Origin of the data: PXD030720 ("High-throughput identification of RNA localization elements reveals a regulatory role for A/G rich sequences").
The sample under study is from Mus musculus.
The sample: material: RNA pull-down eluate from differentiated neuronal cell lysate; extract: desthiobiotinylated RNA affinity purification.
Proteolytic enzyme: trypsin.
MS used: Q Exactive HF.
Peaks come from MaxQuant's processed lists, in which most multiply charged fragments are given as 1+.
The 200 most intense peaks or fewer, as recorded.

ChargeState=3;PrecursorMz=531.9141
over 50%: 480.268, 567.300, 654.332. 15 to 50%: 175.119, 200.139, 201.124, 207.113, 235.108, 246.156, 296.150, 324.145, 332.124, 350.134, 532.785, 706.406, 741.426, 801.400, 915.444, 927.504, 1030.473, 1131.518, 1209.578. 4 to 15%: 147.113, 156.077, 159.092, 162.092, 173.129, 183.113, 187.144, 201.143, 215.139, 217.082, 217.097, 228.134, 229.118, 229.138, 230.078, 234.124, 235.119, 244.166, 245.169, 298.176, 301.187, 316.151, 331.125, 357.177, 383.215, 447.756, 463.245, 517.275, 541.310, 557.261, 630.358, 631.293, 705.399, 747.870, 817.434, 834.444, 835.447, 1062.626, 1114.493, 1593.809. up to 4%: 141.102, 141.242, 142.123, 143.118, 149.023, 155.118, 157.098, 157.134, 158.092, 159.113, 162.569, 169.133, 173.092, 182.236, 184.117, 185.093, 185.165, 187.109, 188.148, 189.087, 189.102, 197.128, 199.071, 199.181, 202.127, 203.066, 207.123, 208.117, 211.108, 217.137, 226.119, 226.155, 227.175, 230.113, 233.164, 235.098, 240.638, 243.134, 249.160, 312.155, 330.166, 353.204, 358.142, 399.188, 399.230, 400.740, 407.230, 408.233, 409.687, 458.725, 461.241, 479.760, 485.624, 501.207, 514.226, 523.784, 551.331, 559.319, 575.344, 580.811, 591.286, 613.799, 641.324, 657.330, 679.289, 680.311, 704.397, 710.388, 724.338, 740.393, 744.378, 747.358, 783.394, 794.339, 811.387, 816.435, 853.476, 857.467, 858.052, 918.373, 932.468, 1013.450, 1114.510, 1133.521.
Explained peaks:
175.119: y1 +R
246.156: y2 +A
383.215: y3 +H
480.268: y4 +P
240.638: y4^2
567.300: y5 +S
654.332: y6 +S
801.400: y7 +F
915.444: y8 +N
1030.473: y9 +D
1131.518: y10 +T
235.108: b2 +FS
350.134: b3 +D
679.289: b6 +LTD
158.092: y1-NH3
463.245: y4-NH3
783.394: y7-H2O
1013.450: y9-NH3
1114.493: y10-NH3
557.261: y10-H2O^2
613.799: y11-H2O^2
217.097: b2-H2O
332.124: b3-H2O
207.113: a2
157.098: int SP-CO
185.093: int SP
187.144: int LT-CO
189.087: int TD-CO
197.128: int LT-H2O
199.071: int TD-H2O
201.124: int DL-CO
203.066: int SD
207.123: int PH-CO
215.139: int LT
217.082: int TD
229.118: int DL
230.078: int DN
235.119: int PH
312.155: int DLT-H2O
316.151: int SDL
330.166: int DLT
331.125: int TDN
188.148: int LT-CO+i
202.127: int DL-CO+i
208.117: a2+i
Assignment: FSDLTDNFSSPHAR (0.99)
Mods: none | Formula: C69H100N20O24 | Precursor error: -0.9 ppm | Bond coverage: 12 of 13 | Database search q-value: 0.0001 | Precursor neutral mass: 1592.720 Da | Stretches of unproven order: F1-S2